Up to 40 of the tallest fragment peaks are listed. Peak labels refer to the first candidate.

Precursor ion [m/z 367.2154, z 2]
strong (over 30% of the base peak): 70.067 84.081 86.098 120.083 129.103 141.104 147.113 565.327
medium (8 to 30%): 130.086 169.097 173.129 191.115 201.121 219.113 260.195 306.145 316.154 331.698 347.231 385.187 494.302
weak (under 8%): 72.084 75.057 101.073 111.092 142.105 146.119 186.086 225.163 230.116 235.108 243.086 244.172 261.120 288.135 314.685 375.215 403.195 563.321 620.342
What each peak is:
  147.113 y1 +K
  260.195 y2 +L
  347.231 y3 +S
  494.302 y4 +F
  565.327 y5 +A
  331.698 y6(2+) +P
  169.097 b2 +AP
  129.103 y1-18
  130.086 y1-17
  141.104 a2
  173.129 internal SL-28
  191.115 internal AF-28
  201.121 internal SL
  219.113 internal AF
  235.108 internal FS
  288.135 internal AFS-18
  306.145 internal AFS
  403.195 internal PAFS
  70.067 imm(P)
  84.081 imm(K-17)
  86.098 imm(L/I)
  120.083 imm(F)
  142.105 a2+i
Peptide matches: {"APAFSLK": "99%"}
PTMs: none
Chemical formula: C35H56N8O9
Monoisotopic mass: 732.4170 Da
Mass error: -1.1 ppm
Bond coverage: 6 of 6
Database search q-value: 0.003
Protein match: Outer dense fiber protein 3 (LOC727524, A0A7M7MW54)
Location: 100-106
Protein's organism: Apis mellifera
Residues whose order the peaks leave open: none

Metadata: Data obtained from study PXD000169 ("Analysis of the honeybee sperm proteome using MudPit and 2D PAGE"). Sample from Apis mellifera. Sample conditions: material: sperm; time: adult male, 2-3 weeks after emergence; method: MudPIT, strong cation exchange then C18, Agilent QTOF. Digestion protease: trypsin.